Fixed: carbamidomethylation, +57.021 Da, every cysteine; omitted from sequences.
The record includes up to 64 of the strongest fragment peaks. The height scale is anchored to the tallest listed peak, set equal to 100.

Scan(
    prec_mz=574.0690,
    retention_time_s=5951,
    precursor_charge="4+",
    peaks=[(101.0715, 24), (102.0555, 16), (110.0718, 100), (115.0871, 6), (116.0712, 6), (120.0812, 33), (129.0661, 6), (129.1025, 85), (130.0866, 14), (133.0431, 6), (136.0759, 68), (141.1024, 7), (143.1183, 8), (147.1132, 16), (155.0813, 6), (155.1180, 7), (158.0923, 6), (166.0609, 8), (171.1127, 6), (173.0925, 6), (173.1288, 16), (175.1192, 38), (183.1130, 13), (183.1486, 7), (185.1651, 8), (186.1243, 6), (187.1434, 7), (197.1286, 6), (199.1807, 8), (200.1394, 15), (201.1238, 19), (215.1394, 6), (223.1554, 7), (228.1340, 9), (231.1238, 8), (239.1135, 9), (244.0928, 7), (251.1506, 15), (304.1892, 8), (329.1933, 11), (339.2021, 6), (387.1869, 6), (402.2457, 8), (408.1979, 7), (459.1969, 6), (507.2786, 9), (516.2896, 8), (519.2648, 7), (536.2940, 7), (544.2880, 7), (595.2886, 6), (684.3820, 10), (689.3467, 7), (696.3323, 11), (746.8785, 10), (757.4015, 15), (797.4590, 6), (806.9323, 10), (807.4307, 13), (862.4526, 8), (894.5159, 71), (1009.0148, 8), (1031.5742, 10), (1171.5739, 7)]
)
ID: KHGVNVQSIADIHPIQVQPGR
Probability: 90%
Modified residues: none
Formula: C100H165N33O29
Explained intensity: 34%
Backbone bonds with an ion: 7 of 20
Observed mass: 2292.247 Da
Residues whose order the peaks leave open: K1-N5, V6-I12, Q16-Q18, P19-G20
Peaks accounted for: y(1) +R at 175.1192, y(3) +PG at 329.1933, y(6) +QVQ at 684.3820, y(7) +I at 797.4590, y(8) +P at 894.5159, y(9) +H at 1031.5742, y(9)++ at 516.2896, b(5) at 536.2940, y(1)-NH3 at 158.0923, b(5)-NH3 at 519.2648, int. PIQ at 339.2021, int. SIAD at 387.1869, int. HGVN at 408.1979, imm(Q) at 101.0715, imm(H) at 110.0718

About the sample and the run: The sample was taken from Homo sapiens. The sample: material: peripheral blood mononuclear cells; treatment: inflammatory stimulation; extract: cytoplasmic protein fraction; method: Q Exactive, shotgun LC-MS/MS. Enzymatic digestion was performed using trypsin. Ions fragmented via HCD.